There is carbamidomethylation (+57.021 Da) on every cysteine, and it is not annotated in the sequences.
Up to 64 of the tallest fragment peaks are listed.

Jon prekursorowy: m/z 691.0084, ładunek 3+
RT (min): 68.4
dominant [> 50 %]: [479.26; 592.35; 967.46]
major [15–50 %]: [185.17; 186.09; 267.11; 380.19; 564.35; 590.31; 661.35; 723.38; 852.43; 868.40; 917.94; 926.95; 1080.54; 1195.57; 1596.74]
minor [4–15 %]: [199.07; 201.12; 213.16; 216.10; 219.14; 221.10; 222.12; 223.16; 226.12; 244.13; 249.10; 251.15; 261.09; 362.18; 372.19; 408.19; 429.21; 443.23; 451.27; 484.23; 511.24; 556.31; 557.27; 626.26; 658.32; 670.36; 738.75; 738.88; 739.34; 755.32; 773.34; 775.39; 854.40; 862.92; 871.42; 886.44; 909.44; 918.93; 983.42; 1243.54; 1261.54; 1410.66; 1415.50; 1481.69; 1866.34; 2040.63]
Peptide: VIEHIMEDLDTNADKQLS, 99%
Modifications: none
Calculated monoisotopic mass: 2069.9939 Da
Precursor error: +4.6 ppm
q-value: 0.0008
Precursor neutral mass: 2070.003 Da
Specificity: one end was not made by the enzyme
Stretches of unproven order: V1-I2, E3-H4, L17-S18
What each peak is: 219.14 [y2], 590.31 [y5], 661.35 [y6], 775.39 [y7], 213.16 [b2], 479.26 [b4], 592.35 [b5], 723.38 [b6], 852.43 [b7], 967.46 [b8], 484.23 [b8^2], 1080.54 [b9], 1195.57 [b10], 1410.66 [b12], 1481.69 [b13], 1596.74 [b14], 862.92 [b15^2], 926.95 [b16^2], 201.12 [y2-H2O], 854.40 [b15-NH3^2], 917.94 [b16-H2O^2], 185.17 [a2], 451.27 [a4], 564.35 [a5], 186.09 [NA internal], 216.10 [TN internal], 223.16 [HI-CO internal], 244.13 [DK internal], 249.10 [EH-H2O internal], 251.15 [HI internal], 261.09 [ME internal], 267.11 [EH internal], 362.18 [IEH-H2O internal], 372.19 [DKQ internal], 380.19 [IEH internal], 429.21 [NADK internal], 443.23 [ADKQ internal], 511.24 [EHIM internal]

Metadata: Conditions of this sample: organism: Schmidingerella; strain: SPMC 176; material: shells; medium: artificial seawater with f/2 medium, fed Heterocapsa triquetra and Isochrysis galbana; extract: proteinase K then trypsin digest. Cleavage enzyme: trypsin. Instrument = Q Exactive; fragmentation = HCD.